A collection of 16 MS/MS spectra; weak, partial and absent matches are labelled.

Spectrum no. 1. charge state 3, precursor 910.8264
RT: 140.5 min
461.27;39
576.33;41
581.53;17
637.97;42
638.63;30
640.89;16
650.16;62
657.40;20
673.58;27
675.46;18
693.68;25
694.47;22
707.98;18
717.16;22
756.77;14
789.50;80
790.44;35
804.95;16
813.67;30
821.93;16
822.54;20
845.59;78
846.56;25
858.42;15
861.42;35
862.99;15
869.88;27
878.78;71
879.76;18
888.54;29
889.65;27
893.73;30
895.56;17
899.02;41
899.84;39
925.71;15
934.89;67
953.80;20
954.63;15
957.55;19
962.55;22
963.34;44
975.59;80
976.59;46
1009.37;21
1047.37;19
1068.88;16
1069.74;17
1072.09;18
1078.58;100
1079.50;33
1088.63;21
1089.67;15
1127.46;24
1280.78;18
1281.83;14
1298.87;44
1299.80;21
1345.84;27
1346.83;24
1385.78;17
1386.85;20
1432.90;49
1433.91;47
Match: (tmt)-LNVTSTW(ox)NLASPLLSVNVDGTQR
P(correct): 70%
Could also be: another sequence or form [30%]
Marked peaks: 461.27 = y4, 576.33 = y5, 650.16 = y12^2, 657.40 = y6-H2O or b4, 675.46 = y6, 693.68 = y13^2, 707.98 = b11-H2O^2, 717.16 = b11^2, 789.50 = y7, 790.44 = y7 iso1, 821.93 = b13^2, 845.59 = b6, 846.56 = b6 iso1, 878.78 = b14^2, 888.54 = y8, 957.55 = y9-H2O, 975.59 = y9, 976.59 = y9 iso1, 1078.58 = b18^2, 1088.63 = y10, 1089.67 = y10 iso1, 1280.78 = y12-H2O, 1281.83 = y12-H2O iso1, 1298.87 = y12, 1299.80 = y12 iso1, 1345.84 = b10, 1346.83 = b10 iso1, 1385.78 = y13, 1432.90 = b11, 1433.91 = b11 iso1

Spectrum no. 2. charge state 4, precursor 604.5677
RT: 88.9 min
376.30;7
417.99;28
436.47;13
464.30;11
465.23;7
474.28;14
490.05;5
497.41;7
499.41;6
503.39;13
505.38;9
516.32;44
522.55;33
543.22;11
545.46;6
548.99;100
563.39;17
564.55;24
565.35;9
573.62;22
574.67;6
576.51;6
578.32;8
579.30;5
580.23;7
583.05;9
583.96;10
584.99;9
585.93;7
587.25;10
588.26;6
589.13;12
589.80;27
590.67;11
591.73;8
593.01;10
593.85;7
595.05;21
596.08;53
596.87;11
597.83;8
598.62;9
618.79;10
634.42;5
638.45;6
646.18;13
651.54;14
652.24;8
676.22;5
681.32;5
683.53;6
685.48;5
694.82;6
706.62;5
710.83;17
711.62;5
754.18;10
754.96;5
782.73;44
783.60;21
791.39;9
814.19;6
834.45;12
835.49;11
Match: (tmt)-HK(tmt)QEDIPISGW(diox)AVEC(cam)R
P(correct): 85%
Could also be: another sequence or form [15%]
Calculated monoisotopic mass: 2414.2418 Da; Share of listed intensity explained: 23%; Order not fixed by the main ion series: H1-D5, I6-S9, G10-W11, E14-R16
Marked peaks: 464.30 = y3, 548.99 = b5^2, 563.39 = y4, 634.42 = y5, 754.18 = b9^2, 782.73 = b10^2 or y13^2, 834.45 = b3-H2O or y6-H2O

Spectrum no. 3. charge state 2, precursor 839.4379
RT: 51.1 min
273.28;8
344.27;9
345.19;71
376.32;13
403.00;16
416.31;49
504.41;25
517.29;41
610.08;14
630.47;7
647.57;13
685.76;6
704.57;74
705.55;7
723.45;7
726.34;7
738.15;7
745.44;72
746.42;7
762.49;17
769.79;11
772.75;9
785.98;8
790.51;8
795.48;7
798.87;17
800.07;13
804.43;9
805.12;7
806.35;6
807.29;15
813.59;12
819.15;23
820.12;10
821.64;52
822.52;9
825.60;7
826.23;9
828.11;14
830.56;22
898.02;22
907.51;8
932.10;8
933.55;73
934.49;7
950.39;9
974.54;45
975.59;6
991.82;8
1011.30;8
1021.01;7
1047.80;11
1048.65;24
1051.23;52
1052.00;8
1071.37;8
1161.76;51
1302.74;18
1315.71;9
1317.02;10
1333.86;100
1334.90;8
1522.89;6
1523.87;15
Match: (tmt)-N(deam)GDIDNDTVQK(tmt)
P(correct): 98%
Calculated monoisotopic mass: 1676.8623 Da; Share of listed intensity explained: 54%; Order not fixed by the main ion series: G2-D3, N6-D7, T8-V9
Marked peaks: 345.19 = b1, 376.32 = y1, 504.41 = y2, 517.29 = b3, 630.47 = b4, 704.57 = y4, 705.55 = y4 iso1, 745.44 = b5, 746.42 = b5 iso1, 830.56 = p-H2O^2, 933.55 = y6, 934.49 = y6 iso1, 974.54 = b7, 975.59 = b7 iso1, 1048.65 = y7, 1161.76 = y8, 1302.74 = b10, 1315.71 = y10-H2O, 1333.86 = y10, 1334.90 = y10 iso1

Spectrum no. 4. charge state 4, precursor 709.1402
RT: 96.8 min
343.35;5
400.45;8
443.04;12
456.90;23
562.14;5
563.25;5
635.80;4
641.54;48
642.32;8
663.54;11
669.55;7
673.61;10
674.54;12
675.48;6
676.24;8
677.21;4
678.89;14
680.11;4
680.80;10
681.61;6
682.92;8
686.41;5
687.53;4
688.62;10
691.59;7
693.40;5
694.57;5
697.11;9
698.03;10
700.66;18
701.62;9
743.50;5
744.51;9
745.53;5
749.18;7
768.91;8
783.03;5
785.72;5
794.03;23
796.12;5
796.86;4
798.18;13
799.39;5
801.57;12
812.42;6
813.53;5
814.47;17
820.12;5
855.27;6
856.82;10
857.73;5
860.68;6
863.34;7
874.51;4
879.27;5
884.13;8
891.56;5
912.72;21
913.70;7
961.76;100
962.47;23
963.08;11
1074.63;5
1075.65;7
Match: IAAGEK(tmt)IPLSQEEIPLQGHAFEAR
P(correct): 80%
Could also be: another sequence or form [20%]
Marked peaks: 456.90 = b7^2 or y12^3, 641.54 = y17^3, 798.18 = y19^3 or b13^2, 856.82 = y15^2, 912.72 = b7, 913.70 = b7 iso1, 961.76 = y17^2

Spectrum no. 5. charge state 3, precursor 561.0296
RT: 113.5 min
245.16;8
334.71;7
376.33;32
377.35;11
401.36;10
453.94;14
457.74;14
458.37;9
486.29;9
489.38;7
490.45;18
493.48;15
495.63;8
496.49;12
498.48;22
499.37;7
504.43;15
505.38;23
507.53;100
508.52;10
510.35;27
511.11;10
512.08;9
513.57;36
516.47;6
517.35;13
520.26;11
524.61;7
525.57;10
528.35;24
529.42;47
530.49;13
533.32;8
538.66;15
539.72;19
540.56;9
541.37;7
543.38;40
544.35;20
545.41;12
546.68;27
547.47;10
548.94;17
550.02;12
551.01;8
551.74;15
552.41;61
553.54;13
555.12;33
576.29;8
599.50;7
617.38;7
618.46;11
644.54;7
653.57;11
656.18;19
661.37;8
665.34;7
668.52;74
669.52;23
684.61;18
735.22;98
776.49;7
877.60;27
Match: unidentified

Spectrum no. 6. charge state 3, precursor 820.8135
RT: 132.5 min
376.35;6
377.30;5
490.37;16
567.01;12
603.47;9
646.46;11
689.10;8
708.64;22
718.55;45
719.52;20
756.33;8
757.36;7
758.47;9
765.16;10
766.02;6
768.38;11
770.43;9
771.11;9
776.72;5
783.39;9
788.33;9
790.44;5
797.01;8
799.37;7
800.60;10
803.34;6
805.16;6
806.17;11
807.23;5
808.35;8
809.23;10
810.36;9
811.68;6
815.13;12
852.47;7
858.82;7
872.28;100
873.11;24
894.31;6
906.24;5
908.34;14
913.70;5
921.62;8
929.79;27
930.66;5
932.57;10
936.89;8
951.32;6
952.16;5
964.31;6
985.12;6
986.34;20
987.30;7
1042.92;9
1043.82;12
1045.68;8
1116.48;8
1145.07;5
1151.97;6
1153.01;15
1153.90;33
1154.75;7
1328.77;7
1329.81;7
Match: (tmt)-FLIN(deam)GK(tmt)PFYFQGVNK(tmt)
P(correct): 98%
Calculated monoisotopic mass: 2459.4185 Da; Share of listed intensity explained: 48%; Order not fixed by the main ion series: G5-K6, P7-F8, F10-Q11, G12-N14
Marked peaks: 376.35 = y1, 377.30 = b1, 490.37 = y2 or b2, 567.01 = b6^2, 603.47 = b3, 646.46 = y4, 689.10 = b8^2, 718.55 = b4, 719.52 = b4 iso1, 758.47 = b5-NH3, 770.43 = b9^2, 815.13 = p-H2O^3, 872.28 = y11^2, 908.34 = b11^2, 921.62 = y6, 929.79 = y12^2, 986.34 = y13^2 or b13^2, 1042.92 = y14^2 or b14^2, 1328.77 = y9, 1329.81 = y9 iso1

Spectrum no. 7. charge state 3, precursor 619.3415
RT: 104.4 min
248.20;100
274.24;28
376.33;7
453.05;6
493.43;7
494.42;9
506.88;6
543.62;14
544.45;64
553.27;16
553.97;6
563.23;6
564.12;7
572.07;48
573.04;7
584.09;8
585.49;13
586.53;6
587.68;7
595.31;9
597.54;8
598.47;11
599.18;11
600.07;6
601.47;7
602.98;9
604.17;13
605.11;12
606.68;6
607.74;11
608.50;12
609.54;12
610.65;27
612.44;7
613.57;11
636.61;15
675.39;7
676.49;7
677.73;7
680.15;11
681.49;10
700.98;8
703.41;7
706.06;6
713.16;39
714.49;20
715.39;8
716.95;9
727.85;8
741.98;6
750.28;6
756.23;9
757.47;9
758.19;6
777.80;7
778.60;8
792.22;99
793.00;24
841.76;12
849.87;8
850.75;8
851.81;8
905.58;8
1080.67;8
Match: no peptide assigned

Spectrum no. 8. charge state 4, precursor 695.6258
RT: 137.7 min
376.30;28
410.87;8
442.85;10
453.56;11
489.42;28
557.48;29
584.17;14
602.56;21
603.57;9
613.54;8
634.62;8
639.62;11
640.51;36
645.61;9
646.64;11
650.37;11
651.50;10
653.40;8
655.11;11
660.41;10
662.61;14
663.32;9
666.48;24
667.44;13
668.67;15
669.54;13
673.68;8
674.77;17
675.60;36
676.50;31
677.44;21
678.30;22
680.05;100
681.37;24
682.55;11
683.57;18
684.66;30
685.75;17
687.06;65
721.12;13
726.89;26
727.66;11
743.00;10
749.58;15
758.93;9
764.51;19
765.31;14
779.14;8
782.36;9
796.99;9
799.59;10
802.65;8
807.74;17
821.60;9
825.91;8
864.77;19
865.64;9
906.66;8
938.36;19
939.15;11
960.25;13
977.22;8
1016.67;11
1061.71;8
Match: (tmt)-IITHPNFNGNTLDNDIM(ox)LIK(tmt) with a sodium ion in place of a proton (+21.982 Da) (unlocalised)
P(correct): 90%
Marked peaks: 376.30 = y1, 453.56 = b6^2, 489.42 = y2, 557.48 = b3, 602.56 = y3, 603.57 = y3 iso1, 749.58 = y4, 779.14 = y11^2, 807.74 = y12^2, 864.77 = y13^2, 938.36 = y14^2

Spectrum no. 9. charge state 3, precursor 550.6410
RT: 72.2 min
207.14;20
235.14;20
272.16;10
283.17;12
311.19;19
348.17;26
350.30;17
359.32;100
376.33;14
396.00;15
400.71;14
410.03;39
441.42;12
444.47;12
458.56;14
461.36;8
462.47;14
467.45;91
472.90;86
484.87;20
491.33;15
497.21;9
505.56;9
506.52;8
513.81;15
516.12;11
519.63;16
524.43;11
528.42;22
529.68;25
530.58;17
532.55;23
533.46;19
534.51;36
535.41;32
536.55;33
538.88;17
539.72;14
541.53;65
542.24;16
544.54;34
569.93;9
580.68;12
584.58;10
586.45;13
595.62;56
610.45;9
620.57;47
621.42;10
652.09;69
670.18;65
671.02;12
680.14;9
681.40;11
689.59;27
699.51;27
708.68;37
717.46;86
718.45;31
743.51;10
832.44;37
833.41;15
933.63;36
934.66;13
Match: SFLLK(tmt)DPETSQR
P(correct): 99%
Calculated monoisotopic mass: 1648.8987 Da; Share of listed intensity explained: 48%; Order not fixed by the main ion series: S1-F2, P7-E8, T9-R12
Marked peaks: 207.14 = a2, 235.14 = b2, 348.17 = b3, 359.32 = y6^2, 410.03 = b5^2, 461.36 = b4, 467.45 = b6^2, 472.90 = y10^3, 491.33 = y4, 580.68 = b8^2, 595.62 = y8^2, 652.09 = y9^2, 708.68 = y10^2, 717.46 = y6, 718.45 = y6 iso1, 832.44 = y7, 833.41 = y7 iso1, 933.63 = b6, 934.66 = b6 iso1

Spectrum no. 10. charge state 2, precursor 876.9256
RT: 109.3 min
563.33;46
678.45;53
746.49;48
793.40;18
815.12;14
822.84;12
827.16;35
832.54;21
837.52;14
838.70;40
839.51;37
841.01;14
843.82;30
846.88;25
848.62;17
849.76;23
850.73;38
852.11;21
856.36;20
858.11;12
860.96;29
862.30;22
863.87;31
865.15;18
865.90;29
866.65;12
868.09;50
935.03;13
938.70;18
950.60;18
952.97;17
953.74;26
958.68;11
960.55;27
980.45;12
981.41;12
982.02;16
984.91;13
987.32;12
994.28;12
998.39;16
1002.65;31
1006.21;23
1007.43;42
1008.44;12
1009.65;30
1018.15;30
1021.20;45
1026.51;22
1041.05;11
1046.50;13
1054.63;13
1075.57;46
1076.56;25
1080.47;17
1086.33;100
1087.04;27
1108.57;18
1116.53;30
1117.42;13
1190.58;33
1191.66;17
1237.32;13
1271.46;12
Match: (tmt)-AFDN(deam)DVDALC(cam)NLR
P(correct): 99%
Calculated monoisotopic mass: 1751.8351 Da; Share of listed intensity explained: 25%; Order not fixed by the main ion series: A1-D3, V6-D7, A8-R13
Marked peaks: 563.33 = b3, 678.45 = b4, 746.49 = y6, 793.40 = b5, 868.09 = p-H2O^2, 960.55 = y8, 1007.43 = b7, 1008.44 = b7 iso1, 1075.57 = y9, 1076.56 = y9 iso1, 1190.58 = y10

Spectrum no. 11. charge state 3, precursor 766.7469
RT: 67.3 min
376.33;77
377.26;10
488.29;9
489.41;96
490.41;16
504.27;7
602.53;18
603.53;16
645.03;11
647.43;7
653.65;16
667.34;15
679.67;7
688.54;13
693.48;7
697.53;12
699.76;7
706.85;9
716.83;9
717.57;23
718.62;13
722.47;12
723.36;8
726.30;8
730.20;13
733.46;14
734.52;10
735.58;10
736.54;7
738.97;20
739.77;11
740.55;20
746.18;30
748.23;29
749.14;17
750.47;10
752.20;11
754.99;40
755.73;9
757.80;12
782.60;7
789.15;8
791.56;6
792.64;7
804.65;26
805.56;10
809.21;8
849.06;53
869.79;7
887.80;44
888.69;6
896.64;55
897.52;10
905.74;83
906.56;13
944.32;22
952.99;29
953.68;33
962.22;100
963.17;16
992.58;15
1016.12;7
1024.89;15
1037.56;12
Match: MK(tmt)DSSVQEATSTSDILK(tmt)
P(correct): 99%
Calculated monoisotopic mass: 2297.2190 Da; Share of listed intensity explained: 47%; Order not fixed by the main ion series: M1-Q7, E8-T10
Marked peaks: 376.33 = y1, 377.26 = y1 iso1, 489.41 = y2 or b2, 602.53 = y3, 645.03 = b10-H2O^2, 647.43 = y10^2, 688.54 = b11-H2O^2, 697.53 = b11^2, 717.57 = y4, 718.62 = y4 iso1, 738.97 = b12-H2O^2, 748.23 = b12^2, 750.47 = a5, 782.60 = b13-H2O^2, 791.56 = b13^2, 804.65 = y5 or y13^2, 849.06 = b14^2, 896.64 = b15-H2O^2 or y15-H2O^2, 962.22 = b16^2, 992.58 = y7

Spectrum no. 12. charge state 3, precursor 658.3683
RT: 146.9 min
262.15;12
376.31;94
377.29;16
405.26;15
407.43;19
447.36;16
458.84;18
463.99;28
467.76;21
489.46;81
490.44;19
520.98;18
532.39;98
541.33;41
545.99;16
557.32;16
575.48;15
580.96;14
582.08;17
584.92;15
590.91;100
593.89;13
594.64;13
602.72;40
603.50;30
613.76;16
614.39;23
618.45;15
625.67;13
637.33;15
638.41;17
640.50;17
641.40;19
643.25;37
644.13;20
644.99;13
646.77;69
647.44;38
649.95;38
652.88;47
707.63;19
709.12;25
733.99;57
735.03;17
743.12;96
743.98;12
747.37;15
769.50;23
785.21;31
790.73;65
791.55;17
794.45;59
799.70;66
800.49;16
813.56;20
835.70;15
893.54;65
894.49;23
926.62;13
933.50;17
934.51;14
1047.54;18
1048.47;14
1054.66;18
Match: VNDDIIVNWVNTTLK(tmt)
P(correct): 55%
Could also be: another sequence or form [45%]
Marked peaks: 376.31 = y1, 377.29 = y1 iso1, 489.46 = y2, 490.44 = y2 iso1, 545.99 = y7^2, 557.32 = b5, 584.92 = b10^2, 602.72 = y8^2, 709.12 = y10^2, 733.99 = b13-H2O^2, 743.12 = b13^2, 769.50 = b7, 790.73 = b14-H2O^2, 799.70 = b14^2

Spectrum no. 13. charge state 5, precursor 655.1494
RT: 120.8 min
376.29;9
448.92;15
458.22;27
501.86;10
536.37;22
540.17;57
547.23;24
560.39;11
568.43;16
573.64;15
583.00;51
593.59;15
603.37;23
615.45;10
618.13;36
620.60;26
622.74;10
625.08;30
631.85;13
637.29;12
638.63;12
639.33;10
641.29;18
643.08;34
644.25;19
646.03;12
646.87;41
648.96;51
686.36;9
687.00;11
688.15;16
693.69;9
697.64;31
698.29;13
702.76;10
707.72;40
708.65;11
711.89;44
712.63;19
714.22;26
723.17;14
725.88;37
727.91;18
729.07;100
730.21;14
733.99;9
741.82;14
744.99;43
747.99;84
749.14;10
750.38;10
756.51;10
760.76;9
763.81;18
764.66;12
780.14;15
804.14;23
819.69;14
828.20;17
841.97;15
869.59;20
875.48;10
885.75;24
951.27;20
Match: unidentified

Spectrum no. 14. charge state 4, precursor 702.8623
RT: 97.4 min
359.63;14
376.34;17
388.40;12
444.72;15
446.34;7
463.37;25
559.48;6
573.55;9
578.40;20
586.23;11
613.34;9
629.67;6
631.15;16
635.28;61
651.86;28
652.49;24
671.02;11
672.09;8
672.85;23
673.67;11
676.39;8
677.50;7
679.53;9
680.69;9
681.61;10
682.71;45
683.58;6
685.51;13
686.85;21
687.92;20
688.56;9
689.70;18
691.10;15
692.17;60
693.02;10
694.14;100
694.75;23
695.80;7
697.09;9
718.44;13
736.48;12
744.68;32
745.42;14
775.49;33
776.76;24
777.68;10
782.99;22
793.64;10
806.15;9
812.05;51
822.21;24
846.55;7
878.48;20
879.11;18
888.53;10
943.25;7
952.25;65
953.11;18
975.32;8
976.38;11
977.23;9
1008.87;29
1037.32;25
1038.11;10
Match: (tmt)-YLNRDPEGQPGGELM(ox)LGGTDSK(tmt)
P(correct): 90%
Could also be: (tmt)-YLNRDPEGQP(ox)GGELMLGGTDSK(tmt) [10%]
Calculated monoisotopic mass: 2807.4166 Da; Share of listed intensity explained: 27%; Termini: one end was not made by the enzyme; Order not fixed by the main ion series: Y1-E7, G8-Q9, P10-E13
Marked peaks for the first candidate: 376.34 = y1, 463.37 = y2, 559.48 = b7^2, 578.40 = y3, 651.86 = b9^2, 679.53 = y4, 718.44 = y5-H2O, 736.48 = y5, 775.49 = y6-H2O, 793.64 = y6, 822.21 = b13^2, 846.55 = y15^2, 878.48 = b14^2, 888.53 = y7-H2O, 943.25 = b15-H2O^2, 952.25 = b15^2, 1037.32 = b17^2

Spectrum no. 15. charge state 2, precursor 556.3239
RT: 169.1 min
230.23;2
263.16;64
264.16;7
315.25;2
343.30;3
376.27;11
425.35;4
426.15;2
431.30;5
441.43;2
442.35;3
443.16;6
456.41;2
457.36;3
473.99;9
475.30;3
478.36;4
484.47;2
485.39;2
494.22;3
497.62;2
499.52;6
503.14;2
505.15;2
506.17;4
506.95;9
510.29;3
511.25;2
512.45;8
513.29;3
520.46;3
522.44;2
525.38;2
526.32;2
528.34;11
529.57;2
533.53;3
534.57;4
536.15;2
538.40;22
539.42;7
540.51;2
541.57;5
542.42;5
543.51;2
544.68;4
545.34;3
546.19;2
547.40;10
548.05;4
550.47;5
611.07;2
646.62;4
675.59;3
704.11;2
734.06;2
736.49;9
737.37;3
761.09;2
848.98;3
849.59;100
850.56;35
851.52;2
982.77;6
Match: (tmt)-IMYVLPF
P(correct): 95%
Calculated monoisotopic mass: 1110.6350 Da; Share of listed intensity explained: 53%; Termini: one end was not made by the enzyme; Order not fixed by the main ion series: M2-Y3, P6-F7
Marked peaks: 263.16 = y2, 315.25 = a1, 343.30 = b1, 376.27 = y3, 475.30 = y4, 547.40 = p-H2O^2, 736.49 = b4, 737.37 = b4 iso1, 849.59 = b5, 850.56 = b5 iso1

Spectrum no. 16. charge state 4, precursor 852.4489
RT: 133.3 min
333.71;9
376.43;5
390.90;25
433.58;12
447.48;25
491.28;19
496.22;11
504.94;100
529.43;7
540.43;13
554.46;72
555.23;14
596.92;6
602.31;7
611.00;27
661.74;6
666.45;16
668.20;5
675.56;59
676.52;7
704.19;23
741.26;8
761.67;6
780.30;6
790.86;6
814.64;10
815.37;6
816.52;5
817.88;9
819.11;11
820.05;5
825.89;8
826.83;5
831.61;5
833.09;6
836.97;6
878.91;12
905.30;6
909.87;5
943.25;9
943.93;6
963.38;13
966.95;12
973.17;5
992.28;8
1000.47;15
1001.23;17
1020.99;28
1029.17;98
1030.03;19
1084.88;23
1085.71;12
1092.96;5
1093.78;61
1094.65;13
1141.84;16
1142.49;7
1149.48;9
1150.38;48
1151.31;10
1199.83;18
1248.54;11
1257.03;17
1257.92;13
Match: (tmt)-M(ox)ISC(cam)RDVLWSELLPTIPLC(cam)PSVC(cam)GK(tmt) picked at isotope +1
P(correct): 35%
Could also be: (tmt)-YM(ox)QSATVEQSHTK(tmt)WVRYNGPVPTPR [5%]; another sequence or form [60%]
Marked peaks for the first candidate: 376.43 = y1, 447.48 = b5^2, 504.94 = b6^2, 554.46 = b7^2, 611.00 = b8^2, 704.19 = b9^2, 943.93 = y22^3, 1000.47 = y16^2, 1093.78 = y17^2, 1149.48 = y8, 1150.38 = y18^2, 1199.83 = y19^2

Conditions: The sample derives from Mus musculus. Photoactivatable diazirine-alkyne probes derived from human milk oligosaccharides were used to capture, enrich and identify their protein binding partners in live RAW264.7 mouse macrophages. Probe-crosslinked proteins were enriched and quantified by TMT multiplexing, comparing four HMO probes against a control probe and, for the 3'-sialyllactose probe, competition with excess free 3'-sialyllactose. Enzyme used for proteolysis: trypsin. The data were collected using CID fragmentation. Fragment m/z values are accurate only to about 0.5.